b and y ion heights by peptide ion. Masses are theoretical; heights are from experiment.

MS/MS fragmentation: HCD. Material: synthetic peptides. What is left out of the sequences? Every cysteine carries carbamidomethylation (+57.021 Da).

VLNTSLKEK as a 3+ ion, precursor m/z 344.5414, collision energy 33
peak 147.113 455 y(1) | peak 213.160 109 b(2) | peak 276.155 477 y(2) | peak 302.687 50 y(5)++ | peak 404.250 873 y(3) | peak 410.232 79 y(7)++ |
peak 517.334 434 y(4) | peak 604.366 999 y(5) | peak 705.414 870 y(6) | peak 819.457 566 y(7)

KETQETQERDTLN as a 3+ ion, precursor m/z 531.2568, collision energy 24
peak 133.061 363 y(1) | peak 246.145 18 y(2) | peak 258.145 3 b(2) | peak 308.650 9 b(5)++ | peak 359.174 16 b(6)++ | peak 423.204 4 b(7)++ |
peak 438.215 4 y(7)++ | peak 462.219 3 y(4) | peak 487.251 10 b(4) | peak 487.725 4 b(8)++ | peak 488.738 4 y(8)++ | peak 553.260 2 y(9)++ |
peak 565.775 10 b(9)++ | peak 616.294 28 b(5) | peak 617.289 8 y(10)++ | peak 618.321 12 y(5) | peak 623.289 19 b(10)++ | peak 673.813 184 b(11)++ |
peak 717.341 18 b(6) | peak 730.355 999 b(12)++ | peak 747.363 26 y(6) | peak 845.400 5 b(7) | peak 875.422 17 y(7) | peak 976.469 3 y(8)

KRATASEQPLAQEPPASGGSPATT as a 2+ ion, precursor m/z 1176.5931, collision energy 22
peak 389.203 215 y(4) | peak 528.325 40 b(5) | peak 677.310 77 y(8) | peak 744.400 104 b(7) | peak 872.458 264 b(8) | peak 881.958 83 b(17)++ |
peak 910.469 50 b(18)++ | peak 942.453 999 y(11) | peak 982.495 410 b(20)++ | peak 1066.540 254 b(22)++ | peak 1071.495 108 y(12) | peak 1082.595 102 b(10) |
peak 1112.546 70 y(23)++ | peak 1117.064 495 b(23)++ | peak 1153.632 105 b(11) | peak 1199.554 79 y(13) | peak 1281.691 107 b(12) | peak 1410.734 307 b(13) |
peak 1480.728 62 y(16)

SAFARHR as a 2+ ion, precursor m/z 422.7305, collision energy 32
peak 159.076 222 b(2) | peak 175.119 999 y(1) | peak 270.162 37 y(4)++ | peak 306.145 84 b(3) | peak 312.178 210 y(2) | peak 343.696 136 y(5)++ |
peak 377.182 23 b(4) | peak 379.214 102 y(6)++ | peak 533.283 390 b(5) | peak 539.316 33 y(4) | peak 670.342 300 b(6) | peak 686.385 31 y(5)

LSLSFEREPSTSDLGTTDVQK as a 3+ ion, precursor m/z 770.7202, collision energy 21
peak 147.113 62 y(1) | peak 201.123 275 b(2) | peak 275.171 52 y(2) | peak 314.207 51 b(3) | peak 374.240 50 y(3) | peak 401.239 96 b(4) |
peak 431.237 68 y(8)++ | peak 481.751 35 b(8)++ | peak 489.267 53 y(4) | peak 532.267 25 y(10)++ | peak 548.308 20 b(5) | peak 573.793 67 b(10)++ |
peak 582.791 33 y(11)++ | peak 590.314 113 y(5) | peak 624.317 63 b(11)++ | peak 667.833 61 b(12)++ | peak 674.833 195 y(13)++ | peak 677.350 29 b(6) |
peak 691.362 202 y(6) | peak 725.346 661 b(13)++ | peak 739.354 34 y(14)++ | peak 748.384 999 y(7) | peak 781.888 338 b(14)++ | peak 810.399 123 b(15)++ |
peak 817.405 110 y(15)++ | peak 833.452 31 b(7) | peak 860.923 38 b(16)++ | peak 861.468 223 y(8) | peak 881.926 178 y(16)++ | peak 911.447 28 b(17)++ |
peak 955.461 278 y(17)++ | peak 962.494 159 b(8) | peak 968.960 30 b(18)++ | peak 976.495 145 y(9) | peak 998.977 771 y(18)++ | peak 1018.495 28 b(19)++ |
peak 1055.519 311 y(19)++ | peak 1063.527 130 y(10) | peak 1082.524 33 b(20)++ | peak 1099.035 177 y(20)++ | peak 1146.579 43 b(10) | peak 1164.574 39 y(11) |
peak 1247.627 39 b(11) | peak 1348.659 16 y(13) | peak 1449.686 50 b(13)

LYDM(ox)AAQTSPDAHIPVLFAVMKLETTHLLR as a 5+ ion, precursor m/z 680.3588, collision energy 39
peak 175.119 543 y(1) | peak 269.677 109 y(4)++ | peak 277.155 249 b(2) | peak 288.203 216 y(2) | peak 320.200 53 y(5)++ | peak 392.182 407 b(3) |
peak 401.287 298 y(3) | peak 435.246 55 y(7)++ | peak 471.275 51 y(12)+++ | peak 491.788 68 y(8)++ | peak 538.346 316 y(4) | peak 539.217 148 b(4) |
peak 555.835 266 y(9)++ | peak 610.254 266 b(5) | peak 621.355 190 y(10)++ | peak 639.394 210 y(5) | peak 670.890 102 y(11)++ | peak 681.291 190 b(6) |
peak 706.408 206 y(12)++ | peak 709.306 54 b(13)++ | peak 740.441 590 y(6) | peak 779.942 196 y(13)++ | peak 809.350 64 b(7) | peak 836.484 254 y(14)++ |
peak 869.484 920 y(7) | peak 934.545 467 y(16)++ | peak 982.568 999 y(8) | peak 991.087 57 y(17)++ | peak 1029.504 63 b(19)++ | peak 1110.663 479 y(9) |
peak 1241.703 472 y(10) | peak 1340.772 161 y(11) | peak 1411.809 186 y(12) | peak 1558.877 99 y(13) | peak 1868.083 73 y(16)

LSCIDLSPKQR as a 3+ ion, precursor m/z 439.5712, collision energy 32
peak 175.119 804 y(1) | peak 201.123 448 b(2) | peak 264.666 124 y(4)++ | peak 303.178 123 y(2) | peak 308.182 151 y(5)++ | peak 361.154 111 b(3) |
peak 364.724 220 y(6)++ | peak 422.238 377 y(7)++ | peak 474.238 106 b(4) | peak 478.780 462 y(8)++ | peak 528.325 750 y(4) | peak 558.795 554 y(9)++ |
peak 602.311 732 y(10)++ | peak 615.357 685 y(5) | peak 728.441 315 y(6) | peak 843.468 999 y(7) | peak 956.552 340 y(8)

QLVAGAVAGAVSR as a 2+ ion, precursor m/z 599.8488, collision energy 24
peak 175.119 24 y(1) | peak 242.150 628 b(2) | peak 262.151 78 y(2) | peak 330.195 7 y(7)++ | peak 341.218 546 b(3) | peak 361.219 73 y(3) |
peak 365.714 7 y(8)++ | peak 412.255 178 b(4) | peak 429.743 72 y(10)++ | peak 432.257 55 y(4) | peak 469.277 48 b(5) | peak 479.277 78 y(11)++ |
peak 489.278 499 y(5) | peak 535.819 15 y(12)++ | peak 540.314 104 b(6) | peak 560.315 795 y(6) | peak 639.382 85 b(7) | peak 659.383 562 y(7) |
peak 710.420 52 b(8) | peak 730.421 229 y(8) | peak 767.441 8 b(9) | peak 787.442 847 y(9) | peak 838.478 11 b(10) | peak 858.479 999 y(10) |
peak 937.547 10 b(11) | peak 957.548 697 y(11) | peak 1024.579 3 b(12) | peak 1070.632 27 y(12)

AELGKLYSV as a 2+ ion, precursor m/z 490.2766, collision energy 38
peak 118.086 282 y(1) | peak 201.087 999 b(2) | peak 205.118 424 y(2) | peak 314.171 45 b(3) | peak 368.182 52 y(3) | peak 371.193 31 b(4) |
peak 388.221 15 b(7)++ | peak 390.237 10 y(7)++ | peak 481.266 22 y(4) | peak 499.287 21 b(5) | peak 609.361 48 y(5) | peak 612.372 57 b(6) |
peak 666.382 151 y(6) | peak 775.435 11 b(7) | peak 779.466 52 y(7) | peak 862.467 6 b(8)

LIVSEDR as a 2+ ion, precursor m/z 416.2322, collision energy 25
peak 175.119 40 y(1) | peak 227.175 247 b(2) | peak 290.146 42 y(2) | peak 303.148 18 y(5)++ | peak 326.244 12 b(3) | peak 359.690 6 y(6)++ |
peak 413.276 2 b(4) | peak 419.188 24 y(3) | peak 506.221 234 y(4) | peak 605.289 999 y(5) | peak 718.373 68 y(6)